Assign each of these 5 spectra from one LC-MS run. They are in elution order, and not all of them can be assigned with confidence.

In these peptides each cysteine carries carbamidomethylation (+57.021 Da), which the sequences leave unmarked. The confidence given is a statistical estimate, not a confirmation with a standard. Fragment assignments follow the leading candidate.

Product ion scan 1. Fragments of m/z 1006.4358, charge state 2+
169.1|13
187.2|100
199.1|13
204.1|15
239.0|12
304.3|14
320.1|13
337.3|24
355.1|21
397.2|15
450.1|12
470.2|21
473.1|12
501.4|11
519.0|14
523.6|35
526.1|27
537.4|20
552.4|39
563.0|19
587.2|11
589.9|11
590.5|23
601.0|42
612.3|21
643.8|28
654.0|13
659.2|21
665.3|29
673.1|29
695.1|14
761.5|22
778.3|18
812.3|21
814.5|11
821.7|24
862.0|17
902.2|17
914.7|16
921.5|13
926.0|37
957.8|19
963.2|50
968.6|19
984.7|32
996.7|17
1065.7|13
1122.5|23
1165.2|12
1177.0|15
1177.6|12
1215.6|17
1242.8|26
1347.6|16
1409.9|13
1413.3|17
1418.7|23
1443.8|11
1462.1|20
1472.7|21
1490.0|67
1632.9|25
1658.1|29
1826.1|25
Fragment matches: 187.2 [b(2) or y(2)], 1490.0 [b(15)], 601.0 [b(12)(2+)], 552.4 [b(5)-NH3], 523.6 [y(6)], 984.7 [b(10)], 1658.1 [b(17)], 1826.1 [y(19) or b(19)], 337.3 [y(4)-H2O], 1418.7 [b(14)], 1472.7 [b(15)-NH3], 812.3 [b(8) or y(9)], 1347.6 [b(13)], 169.1 [b(2)-H2O or y(2)-H2O], 1443.8 [y(16)]
Match: ADRPEGDAGDTDM[Oxidation]AAPAPAPA - confident, 99%
Precursor mass error: -0.9 ppm
Matched intensity: 35%

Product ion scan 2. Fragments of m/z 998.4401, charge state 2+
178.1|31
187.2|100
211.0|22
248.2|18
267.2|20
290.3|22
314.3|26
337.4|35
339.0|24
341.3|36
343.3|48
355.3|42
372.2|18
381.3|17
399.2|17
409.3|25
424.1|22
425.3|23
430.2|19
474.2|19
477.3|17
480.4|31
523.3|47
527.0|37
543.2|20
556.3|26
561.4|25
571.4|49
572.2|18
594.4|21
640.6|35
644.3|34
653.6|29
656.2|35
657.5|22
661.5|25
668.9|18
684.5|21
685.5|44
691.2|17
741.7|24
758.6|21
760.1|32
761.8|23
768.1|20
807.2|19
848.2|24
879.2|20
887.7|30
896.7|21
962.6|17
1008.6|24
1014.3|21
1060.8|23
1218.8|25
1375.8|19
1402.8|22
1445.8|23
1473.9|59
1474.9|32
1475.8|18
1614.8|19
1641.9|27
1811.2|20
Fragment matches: 187.2 [y(2) or b(2)], 1473.9 [b(15)], 343.3 [b(3)], 523.3 [y(6)], 355.3 [y(4)], 337.4 [y(4)-H2O], 1474.9 [b(15) isotope], 1641.9 [b(17)], 409.3 [y(5)-NH3], 1402.8 [b(14)], 896.7 [y(19)-H2O(2+) or b(19)-H2O(2+)], 594.4 [y(7)]
Match: ADRPEGDAGDTDMAAPAPAPA - probable, 90%
Precursor mass error: +0.8 ppm
Matched intensity: 28%

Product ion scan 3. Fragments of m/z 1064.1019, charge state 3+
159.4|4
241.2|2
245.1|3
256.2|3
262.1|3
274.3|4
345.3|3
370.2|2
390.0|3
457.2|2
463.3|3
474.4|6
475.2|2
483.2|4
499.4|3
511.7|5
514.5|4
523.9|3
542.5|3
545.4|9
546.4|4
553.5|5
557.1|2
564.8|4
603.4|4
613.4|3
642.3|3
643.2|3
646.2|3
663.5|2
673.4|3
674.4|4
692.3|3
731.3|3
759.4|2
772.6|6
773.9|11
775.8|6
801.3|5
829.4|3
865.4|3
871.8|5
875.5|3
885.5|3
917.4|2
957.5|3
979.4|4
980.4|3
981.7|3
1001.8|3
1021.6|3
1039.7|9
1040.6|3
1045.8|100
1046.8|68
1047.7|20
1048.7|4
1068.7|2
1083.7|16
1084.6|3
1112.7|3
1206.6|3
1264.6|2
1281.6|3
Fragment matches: -
Match: no confident match

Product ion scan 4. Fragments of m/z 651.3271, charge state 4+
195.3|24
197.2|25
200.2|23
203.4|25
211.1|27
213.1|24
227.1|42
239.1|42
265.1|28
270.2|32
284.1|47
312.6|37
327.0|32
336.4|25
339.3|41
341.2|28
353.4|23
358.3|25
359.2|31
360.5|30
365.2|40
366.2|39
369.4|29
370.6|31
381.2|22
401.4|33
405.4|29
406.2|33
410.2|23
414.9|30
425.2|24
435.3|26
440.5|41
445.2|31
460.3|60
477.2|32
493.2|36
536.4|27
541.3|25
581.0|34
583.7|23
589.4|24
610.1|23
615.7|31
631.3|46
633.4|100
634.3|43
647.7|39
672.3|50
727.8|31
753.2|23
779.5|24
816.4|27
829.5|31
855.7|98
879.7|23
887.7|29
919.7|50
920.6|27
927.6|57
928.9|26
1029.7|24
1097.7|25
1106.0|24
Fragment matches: 460.3 [y(8)(2+)], 927.6 [b(10)], 919.7 [y(8) or b(20)(2+)], 672.3 [b(7)], 284.1 [b(3)], 536.4 [y(4)], 197.2 [b(2)], 1097.7 [b(12)], 610.1 [y(11)(2+)]
Match: PVSMGEAVGVVAAESIGEPGTQLTM[Oxidation]R - probable, 90%
Precursor mass error: +0.6 ppm
Matched intensity: 17%

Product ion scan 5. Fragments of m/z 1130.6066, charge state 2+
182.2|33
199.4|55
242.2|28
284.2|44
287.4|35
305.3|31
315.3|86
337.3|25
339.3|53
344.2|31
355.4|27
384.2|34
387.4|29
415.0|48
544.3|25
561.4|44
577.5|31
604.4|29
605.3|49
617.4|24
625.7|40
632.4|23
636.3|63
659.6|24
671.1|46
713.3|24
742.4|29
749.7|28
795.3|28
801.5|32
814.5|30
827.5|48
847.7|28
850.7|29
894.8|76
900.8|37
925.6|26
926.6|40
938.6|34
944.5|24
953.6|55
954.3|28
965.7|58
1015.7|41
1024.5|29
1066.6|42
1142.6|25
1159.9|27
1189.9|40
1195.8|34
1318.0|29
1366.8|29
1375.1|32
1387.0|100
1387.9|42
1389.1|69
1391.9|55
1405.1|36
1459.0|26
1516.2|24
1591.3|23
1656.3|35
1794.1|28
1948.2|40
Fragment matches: 1391.9 [y(14)], 199.4 [a(2)], 827.5 [y(16)(2+)], 284.2 [b(3)], 604.4 [y(6)], 850.7 [b(9)-H2O], 355.4 [b(4)], 925.6 [b(10)], 337.3 [b(4)-H2O], 944.5 [y(10)]
Match: LIGAPPGYVGFDQGGLLTDAVAK at M+1 - likely, 65%

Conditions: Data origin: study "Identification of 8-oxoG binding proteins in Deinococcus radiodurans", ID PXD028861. The specimen is from Deinococcus radiodurans R1 = ATCC 13939 = DSM 20539. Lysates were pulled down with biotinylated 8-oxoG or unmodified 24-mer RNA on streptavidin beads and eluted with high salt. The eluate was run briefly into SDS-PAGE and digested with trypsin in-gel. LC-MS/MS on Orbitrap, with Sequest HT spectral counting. The sample: strain: R1 (ATCC 13939); material: whole-cell lysate; genotype: wild type; treatment: 8-oxoG-modified RNA bait; medium: TGY; time: harvested at OD600 0.8; extract: RNA affinity pull-down eluate. Digestion of the proteins employed trypsin. Tandem mass spectra were obtained by HCD. Low-resolution MS/MS; allow 0.5 m/z on fragment masses.